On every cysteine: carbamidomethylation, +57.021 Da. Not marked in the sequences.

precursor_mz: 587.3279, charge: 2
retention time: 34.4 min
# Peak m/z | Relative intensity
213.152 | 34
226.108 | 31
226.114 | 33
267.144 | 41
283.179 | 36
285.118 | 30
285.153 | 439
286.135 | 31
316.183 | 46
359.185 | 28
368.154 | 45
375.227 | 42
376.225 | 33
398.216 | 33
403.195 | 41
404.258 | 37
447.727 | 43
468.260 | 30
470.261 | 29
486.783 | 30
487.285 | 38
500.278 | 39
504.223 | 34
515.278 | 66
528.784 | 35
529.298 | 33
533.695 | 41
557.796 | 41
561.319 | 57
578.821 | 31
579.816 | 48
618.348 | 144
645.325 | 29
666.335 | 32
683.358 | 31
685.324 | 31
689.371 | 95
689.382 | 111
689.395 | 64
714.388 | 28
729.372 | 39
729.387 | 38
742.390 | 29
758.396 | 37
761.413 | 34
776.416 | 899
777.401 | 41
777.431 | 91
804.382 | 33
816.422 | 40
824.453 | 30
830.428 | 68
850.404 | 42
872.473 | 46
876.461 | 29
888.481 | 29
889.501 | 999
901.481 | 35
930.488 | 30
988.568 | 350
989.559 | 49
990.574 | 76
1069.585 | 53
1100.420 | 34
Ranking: {"NAVISAGSVIDK": "high, 99%"}
Elemental formula: C50H88N14O18 | Monoisotopic mass: 1172.6401 Da | Mass error: +1.0 ppm | Intensity explained: 60% | Cleavages seen: 7 of 11 | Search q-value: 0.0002 | From protein: 2,3,4,5-tetrahydropyridine-2,6-dicarboxylate N-acetyltransferase (NEF87_003613, A0ABY6HVG8)
Labelled peaks:
y3: 375.23
y5: 561.32
y6: 618.35
y7: 689.38
y8: 776.42
y9: 889.50
y10: 988.57
b3: 285.15
y8-H2O: 758.40
y9-NH3: 872.47
b3-H2O: 267.14
parent-NH3++: 578.82

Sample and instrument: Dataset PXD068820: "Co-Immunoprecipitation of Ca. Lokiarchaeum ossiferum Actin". Source organism: Candidatus Lokiarchaeum ossiferum. Cleaved with trypsin. The data come from timsTOF HT.